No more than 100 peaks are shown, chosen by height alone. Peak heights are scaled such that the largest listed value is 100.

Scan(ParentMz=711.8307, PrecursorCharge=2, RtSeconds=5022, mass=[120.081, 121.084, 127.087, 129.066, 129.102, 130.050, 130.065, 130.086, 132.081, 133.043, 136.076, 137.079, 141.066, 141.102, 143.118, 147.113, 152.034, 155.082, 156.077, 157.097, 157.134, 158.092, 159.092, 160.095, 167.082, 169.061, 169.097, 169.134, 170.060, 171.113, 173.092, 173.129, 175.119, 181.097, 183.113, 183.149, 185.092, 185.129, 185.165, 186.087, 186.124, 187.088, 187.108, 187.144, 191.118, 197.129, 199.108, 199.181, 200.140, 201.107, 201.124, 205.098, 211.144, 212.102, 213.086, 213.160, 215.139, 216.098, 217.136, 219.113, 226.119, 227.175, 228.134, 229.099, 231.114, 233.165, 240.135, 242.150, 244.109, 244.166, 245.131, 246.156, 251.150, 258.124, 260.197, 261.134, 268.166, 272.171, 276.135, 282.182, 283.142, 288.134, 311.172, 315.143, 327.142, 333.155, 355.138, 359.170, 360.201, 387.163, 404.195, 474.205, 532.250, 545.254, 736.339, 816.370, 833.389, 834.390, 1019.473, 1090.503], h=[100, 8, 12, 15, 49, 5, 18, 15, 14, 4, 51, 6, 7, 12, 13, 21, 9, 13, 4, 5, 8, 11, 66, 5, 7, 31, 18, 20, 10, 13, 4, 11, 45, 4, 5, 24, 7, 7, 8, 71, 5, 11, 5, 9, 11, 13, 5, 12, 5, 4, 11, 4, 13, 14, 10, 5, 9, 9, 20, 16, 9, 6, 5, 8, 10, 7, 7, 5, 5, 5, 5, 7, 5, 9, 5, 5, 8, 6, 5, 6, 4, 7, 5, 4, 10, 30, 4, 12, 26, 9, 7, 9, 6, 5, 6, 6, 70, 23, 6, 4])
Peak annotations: [(120.081, "immonium F"), (121.084, "immonium F 13C"), (158.092, "a2"), (159.092, "immonium W"), (160.095, "immonium W 13C"), (169.061, "b2-17"), (175.119, "y1"), (186.087, "b2"), (246.156, "y2"), (315.143, "b3-18"), (333.155, "b3"), (359.170, "int. PGFG"), (360.201, "y3"), (387.163, "b4-17"), (404.195, "b4"), (532.250, "y5"), (736.339, "y7"), (816.370, "y8-17"), (833.389, "y8"), (834.390, "y8 13C"), (1019.473, "y9"), (1090.503, "y10")]
Best hit: GQFAWPGFGDNAR 0.99
Formula: C65H87N19O18 | Bonds covered: 9 of 12 | Order not shown by the fragments: G1-Q2, G7-F8, G9-D10

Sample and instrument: The sample: organism: wastewater treatment plant microbial community; extract: total protein, tryptic peptides. Proteins were cut into peptides with trypsin. Acquisition details: instrument Q Exactive Plus, fragmentation HCD.